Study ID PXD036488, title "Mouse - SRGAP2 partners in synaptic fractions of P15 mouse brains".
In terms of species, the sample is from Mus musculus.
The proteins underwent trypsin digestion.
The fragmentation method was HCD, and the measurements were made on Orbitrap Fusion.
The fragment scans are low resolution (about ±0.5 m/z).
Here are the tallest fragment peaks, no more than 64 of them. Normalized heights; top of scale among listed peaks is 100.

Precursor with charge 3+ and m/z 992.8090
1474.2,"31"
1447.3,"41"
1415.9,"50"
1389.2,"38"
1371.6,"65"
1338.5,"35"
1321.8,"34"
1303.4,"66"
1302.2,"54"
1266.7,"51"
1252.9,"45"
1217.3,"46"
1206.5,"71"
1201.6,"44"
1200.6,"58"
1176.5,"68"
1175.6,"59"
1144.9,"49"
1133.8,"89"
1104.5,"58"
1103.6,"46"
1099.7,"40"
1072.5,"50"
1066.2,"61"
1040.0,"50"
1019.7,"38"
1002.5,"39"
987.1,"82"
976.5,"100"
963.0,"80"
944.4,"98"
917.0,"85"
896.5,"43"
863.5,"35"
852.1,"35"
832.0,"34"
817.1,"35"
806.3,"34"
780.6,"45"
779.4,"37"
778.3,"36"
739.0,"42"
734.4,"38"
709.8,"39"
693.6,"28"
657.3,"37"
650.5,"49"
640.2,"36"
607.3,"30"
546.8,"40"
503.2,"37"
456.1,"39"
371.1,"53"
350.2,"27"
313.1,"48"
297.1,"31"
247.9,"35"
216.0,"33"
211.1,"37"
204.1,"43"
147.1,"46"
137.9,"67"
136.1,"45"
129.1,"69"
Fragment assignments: 147.1 (y1+ +K) | 734.4 (y6+) | 863.5 (y7+ +E) | 976.5 (y8+ +I) | 1104.5 (y9+ +Q) | 1175.6 (y10+ +A) | 313.1 (b4+) | 1072.5 (b11+) | 1200.6 (b12+ +Q) | 1415.9 (b26++) | 129.1 (y1-H2O+) | 987.1 (precursor-H2O+++) | 1201.6 (b12+ isotope)
Potential peptides: {"AAVAQASRDMAQMNDLQAQIEESNKEK": "fairly confident"}
Chemical formula: C120H202N38O46S2 | Share of listed intensity explained: 24% | Backbone bonds with an ion: 9 of 26 | Source protein: Unconventional myosin-XVIIIa (Myo18a, Q9JMH9) | Protein positions: 1760-1786 | Taxon: Mus musculus